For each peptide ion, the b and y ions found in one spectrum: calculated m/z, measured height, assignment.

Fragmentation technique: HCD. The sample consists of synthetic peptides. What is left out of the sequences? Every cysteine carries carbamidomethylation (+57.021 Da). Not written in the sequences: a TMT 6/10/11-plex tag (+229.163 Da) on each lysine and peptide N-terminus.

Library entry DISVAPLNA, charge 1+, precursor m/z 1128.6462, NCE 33
204.098 7 y2
317.182 2 y3
345.197 53 b1
414.235 14 y4
458.281 33 b2
485.272 6 y5
545.313 100 b3
644.382 88 b4
715.419 86 b5
812.472 5 b6
925.556 4 b7
1039.599 3 b8

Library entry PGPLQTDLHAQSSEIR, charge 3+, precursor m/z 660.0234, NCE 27
175.119 19 y1
288.203 68 y2
384.244 8 b2
464.236 62 y8^2
504.278 5 y4
520.778 100 y9^2
578.291 6 y10^2
591.310 18 y5
594.381 14 b4
594.832 66 b9^2
628.815 14 y11^2
630.351 45 b10^2
692.844 2 y12^2
694.380 24 b11^2
719.368 37 y6
722.440 11 b5
737.896 7 b12^2
781.412 4 b13^2
790.405 72 y7
797.913 2 y14^2
826.424 3 y15^2
845.934 41 b14^2
902.476 6 b15^2
927.464 21 y8
938.514 62 b7
1040.548 2 y9
1051.599 28 b8
1155.575 2 y10
1256.623 2 y11

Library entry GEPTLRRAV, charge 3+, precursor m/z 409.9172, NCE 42
118.086 3 y1
189.123 2 y2
251.166 3 y4^2
287.192 39 b1
307.708 2 y5^2
345.224 8 y3
358.232 2 y6^2
406.759 12 y7^2
416.234 100 b2
442.264 4 b6^2
513.287 4 b3
614.335 4 b4

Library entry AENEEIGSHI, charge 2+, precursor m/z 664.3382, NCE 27
269.161 51 y2
301.207 3 b1
356.193 12 y3
413.214 26 y4
430.250 4 b2
526.298 16 y5
598.791 100 b9^2
673.335 8 b4
802.378 28 b5
898.427 3 y8
915.462 23 b6
972.484 15 b7
1059.516 46 b8

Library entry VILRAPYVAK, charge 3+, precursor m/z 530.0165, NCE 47
329.239 86 b1
356.258 40 b4^2
376.276 66 y1
391.776 3 b5^2
403.752 4 y5^2
440.303 3 b6^2
442.323 100 b2
447.313 94 y2
517.321 2 y7^2
521.834 11 b7^2
546.381 45 y3
555.407 40 b3
571.368 3 b8^2
573.863 2 y8^2
606.887 2 b9^2
630.406 4 y9^2
709.445 21 y4
711.508 3 b4
806.497 25 y5
877.534 9 y6
1042.661 2 b7

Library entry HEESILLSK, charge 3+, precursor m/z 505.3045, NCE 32
248.639 2 b2^2
288.700 2 y3^2
313.161 15 b3^2
356.677 41 b4^2
367.229 5 b1
376.276 24 y1
413.219 13 b5^2
445.300 2 y6^2
463.308 100 y2
469.761 4 b6^2
496.272 5 b2
576.392 69 y3
625.314 9 b3
689.476 27 y4
712.346 47 b4
802.560 1 y5
825.430 45 b5
938.514 19 b6

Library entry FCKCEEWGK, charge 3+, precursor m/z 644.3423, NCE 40
376.276 87 y1
377.239 47 b1
433.297 100 y2
447.767 12 b3^2
527.783 12 b4^2
537.269 27 b2
592.304 48 b5^2
619.377 93 y3
656.825 55 b6^2
697.879 11 y7^2
748.419 48 y4
749.865 12 b7^2
777.894 33 y8^2
778.376 21 b8^2
877.462 25 y5
894.527 5 b3
1037.492 38 y6
1183.600 10 b5
1312.643 16 b6

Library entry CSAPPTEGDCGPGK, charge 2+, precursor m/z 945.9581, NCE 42
376.276 24 y1
390.201 60 b1
433.297 5 y2
477.233 100 b2
530.350 39 y3
548.270 71 b3
587.371 37 y4
623.800 4 y10^2
645.323 6 b4
672.327 9 y11^2
747.402 44 y5
843.423 3 b6
862.429 6 y6
919.451 20 y7
972.466 3 b7
1048.493 7 y8
1144.514 3 b9
1149.541 5 y9
1246.594 10 y10
1343.646 14 y11